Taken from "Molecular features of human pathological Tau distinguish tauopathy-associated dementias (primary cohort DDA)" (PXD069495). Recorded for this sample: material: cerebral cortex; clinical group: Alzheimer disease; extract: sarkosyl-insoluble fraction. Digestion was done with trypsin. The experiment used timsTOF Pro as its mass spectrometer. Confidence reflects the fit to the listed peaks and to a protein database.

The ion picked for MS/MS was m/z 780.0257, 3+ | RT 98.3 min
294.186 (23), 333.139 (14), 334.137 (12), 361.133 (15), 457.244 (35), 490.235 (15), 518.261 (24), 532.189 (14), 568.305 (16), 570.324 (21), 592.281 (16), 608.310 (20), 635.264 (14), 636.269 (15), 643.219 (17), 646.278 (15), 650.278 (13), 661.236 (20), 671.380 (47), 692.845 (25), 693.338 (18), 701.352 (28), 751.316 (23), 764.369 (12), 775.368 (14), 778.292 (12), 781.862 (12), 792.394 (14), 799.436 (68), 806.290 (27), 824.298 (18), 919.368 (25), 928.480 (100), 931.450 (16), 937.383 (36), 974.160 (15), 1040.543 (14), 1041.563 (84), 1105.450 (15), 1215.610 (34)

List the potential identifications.
GETDEEYLWC[+71.0371]IEQTLYFK, probability 99%

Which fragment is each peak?
- 294.19: y2
- 333.14: int WC[+71.0371]-CO
- 361.13: int WC[+71.0371]
- 457.24: y3
- 532.19: b5
- 570.32: y4
- 592.28: int EYLW
- 608.31: y9 2+
- 643.22: b6-H2O
- 661.24: b6
- 671.38: y5
- 692.85: y10-NH3 2+
- 701.35: y10 2+
- 799.44: y6
- 806.29: b7-H2O
- 824.30: b7
- 919.37: b8-H2O
- 928.48: y7
- 937.38: b8
- 1041.56: y8
- 1105.45: b9-H2O
- 1215.61: y9

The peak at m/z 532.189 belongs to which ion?
The ion observed at m/z 532.189 is b5. It represents the first 5 residues (GETDE), charge 1+.

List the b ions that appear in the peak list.
b5, b6, b7 and b8.